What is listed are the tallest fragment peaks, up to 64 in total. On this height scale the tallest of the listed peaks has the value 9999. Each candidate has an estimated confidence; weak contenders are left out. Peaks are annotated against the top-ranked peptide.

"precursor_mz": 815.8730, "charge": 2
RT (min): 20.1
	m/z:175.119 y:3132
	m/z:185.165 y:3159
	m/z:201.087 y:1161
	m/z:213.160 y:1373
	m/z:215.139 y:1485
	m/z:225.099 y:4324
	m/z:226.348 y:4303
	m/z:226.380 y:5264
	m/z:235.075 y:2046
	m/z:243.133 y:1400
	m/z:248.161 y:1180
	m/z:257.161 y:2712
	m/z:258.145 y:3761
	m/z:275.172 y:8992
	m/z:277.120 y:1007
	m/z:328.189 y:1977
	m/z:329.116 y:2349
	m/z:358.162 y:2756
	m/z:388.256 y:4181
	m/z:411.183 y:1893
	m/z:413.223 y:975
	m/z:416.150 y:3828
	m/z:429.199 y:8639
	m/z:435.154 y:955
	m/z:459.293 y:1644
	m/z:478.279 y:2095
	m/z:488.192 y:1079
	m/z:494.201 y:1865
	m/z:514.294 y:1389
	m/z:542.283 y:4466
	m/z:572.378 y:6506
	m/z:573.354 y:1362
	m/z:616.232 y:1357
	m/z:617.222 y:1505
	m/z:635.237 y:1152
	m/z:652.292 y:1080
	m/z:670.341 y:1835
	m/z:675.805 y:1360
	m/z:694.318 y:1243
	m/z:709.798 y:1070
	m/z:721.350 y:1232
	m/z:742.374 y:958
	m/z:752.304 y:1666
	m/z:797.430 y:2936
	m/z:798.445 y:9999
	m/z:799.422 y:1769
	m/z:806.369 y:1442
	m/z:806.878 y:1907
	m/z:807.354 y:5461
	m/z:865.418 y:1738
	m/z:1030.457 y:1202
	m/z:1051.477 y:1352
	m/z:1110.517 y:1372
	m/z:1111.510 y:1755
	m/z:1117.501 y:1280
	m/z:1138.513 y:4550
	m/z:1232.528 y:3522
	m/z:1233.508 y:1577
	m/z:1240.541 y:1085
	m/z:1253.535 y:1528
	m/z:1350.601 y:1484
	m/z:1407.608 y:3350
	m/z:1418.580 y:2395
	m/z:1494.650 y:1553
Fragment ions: 742.374 -> y6; 1030.457 -> y8; 1117.501 -> y9; 1232.528 -> y10; 652.292 -> y11^2+; 1418.580 -> y12; 709.798 -> y12^2+; 213.160 -> b2; 328.189 -> b3; 258.145 -> y2-H2O; 185.165 -> a2; 806.878 -> p-H2O^2+; 807.354 -> p-NH3^2+
Candidate peptides: {"VLDAN[Deamidated]SC[Carbamidomethyl]QSELHEK": "85%", "none of these": "15%"}
Modified residues: deamidation on N5 and carbamidomethylation on C7
Explained intensity: 18%
Backbone bonds with an ion: 6 of 13
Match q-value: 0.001
Source protein: Serine/threonine-protein kinase MARK2 (MARK2, Q7KZI7)
Position in protein: 717-730
Species: Homo sapiens
Neutral mass: 1629.731 Da

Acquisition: Sample: Homo sapiens. Conditions of this sample: strain: MCF7; material: cells; extract: pan-14-3-3 immunoprecipitation. Digested with trypsin. Spectra were recorded on Orbitrap Exploris 480 using HCD fragmentation.